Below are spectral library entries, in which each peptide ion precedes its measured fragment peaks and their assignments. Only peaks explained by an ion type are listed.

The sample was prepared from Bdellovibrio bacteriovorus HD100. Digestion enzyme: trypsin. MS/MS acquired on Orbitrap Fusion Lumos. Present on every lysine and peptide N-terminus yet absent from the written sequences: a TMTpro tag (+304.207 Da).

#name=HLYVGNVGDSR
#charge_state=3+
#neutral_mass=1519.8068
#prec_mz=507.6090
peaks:
  136.076(35) "imm(Y)"
  175.119(11) "y1"
  221.640(19) "b1++"
  245.125(4) "y2-NH3"
  262.151(48) "y2"
  271.140(3) "internal VGN"
  278.182(18) "b2++"
  305.214(5) "cleaved tag"
  359.714(14) "b3++"
  414.278(16) "a1"
  434.199(10) "y4"
  437.759(3) "b5++"
  442.273(100) "b1"
  527.359(6) "a2"
  533.268(6) "y5"
  555.357(43) "b2"
  630.283(3) "y6-NH3"
  647.310(9) "y6"
  687.305(5) "y7-NH3"
  690.425(3) "a3"
  704.331(41) "y7"
  718.420(8) "b3"
  786.371(3) "y8-NH3"
  803.399(23) "y8"
  966.462(9) "y9"
//
Probability: 99%

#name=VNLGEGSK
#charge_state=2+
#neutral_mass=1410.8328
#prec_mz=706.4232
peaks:
  305.214(30) "cleaved tag"
  376.287(20) "a1"
  404.282(50) "b1"
  451.319(100) "y1"
  518.324(29) "b2"
  595.372(26) "y3"
  781.436(24) "y5"
//
Probability: 95%